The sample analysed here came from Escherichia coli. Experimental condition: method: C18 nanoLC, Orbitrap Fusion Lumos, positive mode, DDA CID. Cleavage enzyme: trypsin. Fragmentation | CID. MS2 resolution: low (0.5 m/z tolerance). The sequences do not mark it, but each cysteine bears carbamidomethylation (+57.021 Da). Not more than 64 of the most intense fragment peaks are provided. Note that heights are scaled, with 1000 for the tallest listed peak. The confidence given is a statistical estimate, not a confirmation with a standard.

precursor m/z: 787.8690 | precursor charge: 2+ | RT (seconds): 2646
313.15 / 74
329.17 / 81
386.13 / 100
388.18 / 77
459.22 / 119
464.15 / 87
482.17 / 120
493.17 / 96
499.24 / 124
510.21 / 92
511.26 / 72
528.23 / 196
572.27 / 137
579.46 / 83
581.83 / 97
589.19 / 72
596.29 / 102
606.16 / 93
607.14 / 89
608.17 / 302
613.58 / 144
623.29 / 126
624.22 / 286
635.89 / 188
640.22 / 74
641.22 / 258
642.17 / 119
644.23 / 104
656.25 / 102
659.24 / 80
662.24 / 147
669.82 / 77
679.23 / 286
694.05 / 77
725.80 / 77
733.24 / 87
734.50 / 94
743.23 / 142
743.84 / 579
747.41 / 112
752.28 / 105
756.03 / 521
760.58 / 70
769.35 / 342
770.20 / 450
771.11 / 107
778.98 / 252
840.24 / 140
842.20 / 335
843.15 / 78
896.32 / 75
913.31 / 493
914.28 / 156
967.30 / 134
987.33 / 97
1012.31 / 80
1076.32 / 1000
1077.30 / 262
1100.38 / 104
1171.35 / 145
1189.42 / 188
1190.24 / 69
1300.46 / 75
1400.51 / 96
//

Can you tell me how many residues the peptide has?
Length: 14 residues.

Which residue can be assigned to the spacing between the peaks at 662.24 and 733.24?
Observed 71.00, residue mass 71.04, matched to alanine (A).

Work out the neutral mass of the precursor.
With 1.00728 as the proton mass, (m/z − 1.00728) × 2 = 1573.723 Da.

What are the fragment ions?
608.17 y(5), 679.23 y(6) +A, 842.20 y(7) +M[Dioxidation], 913.31 y(8) +A, 1076.32 y(9) +Y, 1189.42 y(10) +I, 659.24 y(11)^2 +Q, 386.13 b(4), 499.24 b(5) +I, 662.24 b(6) +Y, 733.24 b(7) +A, 896.32 b(8) +M[Dioxidation], 967.30 b(9) +A, 1171.35 b(11) +GM[Oxidation], 1400.51 b(13) +QT, 1300.46 y(11)-NH3, 482.17 b(5)-NH3, 644.23 b(6)-H2O, 778.98 parent-H2O^2, 843.15 y(7)+i, 914.28 y(8)+i, 1077.30 y(9)+i, 1190.24 y(10)+i

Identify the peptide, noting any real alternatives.
LGSQIYAM[Dioxidation]AGM[Oxidation]QTR
Reliability: probable
Competing matches: n/a